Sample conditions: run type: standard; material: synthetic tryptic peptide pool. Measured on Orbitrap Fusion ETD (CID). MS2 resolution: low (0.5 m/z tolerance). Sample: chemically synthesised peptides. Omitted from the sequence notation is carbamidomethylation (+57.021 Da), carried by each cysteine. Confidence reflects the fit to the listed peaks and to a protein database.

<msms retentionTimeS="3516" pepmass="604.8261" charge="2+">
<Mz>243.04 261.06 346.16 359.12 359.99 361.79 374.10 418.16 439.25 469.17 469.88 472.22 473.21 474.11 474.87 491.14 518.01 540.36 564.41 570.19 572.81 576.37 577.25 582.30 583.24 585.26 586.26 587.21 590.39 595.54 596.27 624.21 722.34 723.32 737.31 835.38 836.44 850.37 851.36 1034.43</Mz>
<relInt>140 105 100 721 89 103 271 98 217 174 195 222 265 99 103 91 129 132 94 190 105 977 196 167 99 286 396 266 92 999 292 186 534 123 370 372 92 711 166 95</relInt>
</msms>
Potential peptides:
1) FLLM[Oxidation]SGGKPSR - 0.99
Modified residues: oxidation on M4
Calculated mass: 1207.6383 Da
Matched intensity: 49%
Backbone bonds with an ion: 5 of 10
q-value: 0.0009
Order not fixed by the main ion series: F1-L2, M4-G7, P9-S10
Assigned peaks:
595.54 → prec-H2O++
359.12 → y3
850.37 → b8
722.34 → b7
835.38 → y8
374.10 → b3
469.17 → y4-H2O
851.36 → b8 13C
243.04 → b2-H2O
723.32 → b7 13C
261.06 → b2
474.87 → y9++
346.16 → a3
418.16 → y8++
1034.43 → b10
836.44 → y8 13C
359.99 → y3 13C